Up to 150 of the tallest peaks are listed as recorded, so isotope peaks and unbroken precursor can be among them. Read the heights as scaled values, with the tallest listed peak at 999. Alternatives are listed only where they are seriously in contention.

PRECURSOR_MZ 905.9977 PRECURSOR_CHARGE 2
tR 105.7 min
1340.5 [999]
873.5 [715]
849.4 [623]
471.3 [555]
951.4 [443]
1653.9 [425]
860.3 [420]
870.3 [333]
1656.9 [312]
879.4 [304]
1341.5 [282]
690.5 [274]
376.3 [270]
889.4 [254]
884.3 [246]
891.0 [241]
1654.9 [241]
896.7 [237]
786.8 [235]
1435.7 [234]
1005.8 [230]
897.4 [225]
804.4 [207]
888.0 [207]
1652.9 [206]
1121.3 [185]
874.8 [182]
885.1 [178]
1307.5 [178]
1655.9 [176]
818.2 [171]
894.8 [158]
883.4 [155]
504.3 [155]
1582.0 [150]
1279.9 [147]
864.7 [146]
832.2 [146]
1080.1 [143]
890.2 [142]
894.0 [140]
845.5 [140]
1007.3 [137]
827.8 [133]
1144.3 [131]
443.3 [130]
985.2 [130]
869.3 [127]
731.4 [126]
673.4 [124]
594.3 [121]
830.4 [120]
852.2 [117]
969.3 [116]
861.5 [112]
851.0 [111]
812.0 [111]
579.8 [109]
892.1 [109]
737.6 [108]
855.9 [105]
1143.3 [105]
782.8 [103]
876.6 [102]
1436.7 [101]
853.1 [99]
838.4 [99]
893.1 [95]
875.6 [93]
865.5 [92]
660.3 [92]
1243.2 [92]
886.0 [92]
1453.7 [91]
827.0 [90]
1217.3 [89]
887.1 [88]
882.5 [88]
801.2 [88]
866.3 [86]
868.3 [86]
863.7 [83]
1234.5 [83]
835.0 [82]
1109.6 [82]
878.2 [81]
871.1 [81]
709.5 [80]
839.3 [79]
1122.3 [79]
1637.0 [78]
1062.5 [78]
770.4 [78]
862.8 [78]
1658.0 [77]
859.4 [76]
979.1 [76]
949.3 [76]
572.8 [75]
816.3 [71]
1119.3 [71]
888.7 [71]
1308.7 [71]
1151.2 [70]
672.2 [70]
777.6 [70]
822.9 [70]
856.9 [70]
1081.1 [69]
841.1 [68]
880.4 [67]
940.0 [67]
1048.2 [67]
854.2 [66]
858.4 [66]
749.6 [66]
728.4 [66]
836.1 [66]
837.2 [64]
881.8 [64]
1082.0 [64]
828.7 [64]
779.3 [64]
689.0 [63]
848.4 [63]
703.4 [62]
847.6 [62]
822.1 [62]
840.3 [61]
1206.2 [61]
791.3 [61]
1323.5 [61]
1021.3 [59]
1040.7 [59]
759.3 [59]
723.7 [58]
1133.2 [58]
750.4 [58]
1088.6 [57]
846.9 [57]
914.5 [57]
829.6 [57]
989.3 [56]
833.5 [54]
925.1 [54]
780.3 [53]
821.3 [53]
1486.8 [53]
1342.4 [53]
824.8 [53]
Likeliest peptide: (ac)-AK(tmt)PYEFNWQK(tmt)
ID confidence: firm
Could also be: none
Elemental formula: C81[13C]8H129N17[15N]2O21 | Precursor mass error: -0.6 ppm | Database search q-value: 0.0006 | Protein's organism: Homo sapiens | Precursor neutral mass: 1809.981 Da
Peak labels: 376.3 [y1], 504.3 [y2], 690.5 [y3], 804.4 [y4], 951.4 [y5], 1340.5 [y8], 849.4 [y9++], 471.3 [b2], 731.4 [b4], 860.3 [b5], 1121.3 [b7], 1307.5 [b8], 1435.7 [b9], 673.4 [y3-NH3], 1062.5 [y6-H2O], 443.3 [a2], 703.4 [a4], 1122.3 [b7 13C], 1341.5 [y8 13C], 1436.7 [b9 13C]

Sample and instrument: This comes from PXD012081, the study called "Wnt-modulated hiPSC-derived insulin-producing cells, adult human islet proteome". The biological material was derived from Homo sapiens. Digestion: trypsin. Fragmentation was carried out by CID, with Orbitrap Fusion as the instrument. The fragment scans are low resolution (about ±0.5 m/z).